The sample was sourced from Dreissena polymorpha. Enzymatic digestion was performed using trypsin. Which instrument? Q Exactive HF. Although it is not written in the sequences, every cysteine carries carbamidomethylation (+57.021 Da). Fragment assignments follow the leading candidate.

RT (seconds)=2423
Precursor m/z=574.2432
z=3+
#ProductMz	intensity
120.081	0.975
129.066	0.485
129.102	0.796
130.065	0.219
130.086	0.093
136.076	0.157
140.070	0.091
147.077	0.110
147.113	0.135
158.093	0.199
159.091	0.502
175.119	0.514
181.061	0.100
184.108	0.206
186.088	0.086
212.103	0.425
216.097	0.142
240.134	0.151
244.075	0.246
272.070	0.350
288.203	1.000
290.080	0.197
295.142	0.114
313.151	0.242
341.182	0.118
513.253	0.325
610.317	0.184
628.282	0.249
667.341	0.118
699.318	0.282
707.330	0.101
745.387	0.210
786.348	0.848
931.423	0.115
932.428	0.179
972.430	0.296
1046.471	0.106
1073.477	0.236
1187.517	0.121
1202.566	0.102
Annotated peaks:
175.12,y1 +R
513.25,y4 +NSH
628.28,y5 +D
699.32,y6 +A
786.35,y7 +S
972.43,y8 +W
1073.48,y9 +T
1187.52,y10 +N
290.08,b2 +EC
158.09,y1-NH3
272.07,b2-H2O
184.11,int PN-CO
212.10,int PN
216.10,int NT
295.14,int PNT-H2O
313.15,int PNT
120.08,immonium F
159.09,immonium W
Candidates: {"ECFPNTWSADNSHR": "very high, 99%"}
Modified residues: only the fixed ones
Mass error: +1.0 ppm
Intensity explained: 56%
Bonds covered: 9 of 13
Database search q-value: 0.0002
From protein: Bleomycin hydrolase (DPMN_015176, A0A9D4ND52)
Neutral mass: 1719.708 Da
Order taken from the database: E1-C2, F3-P4, N11-H13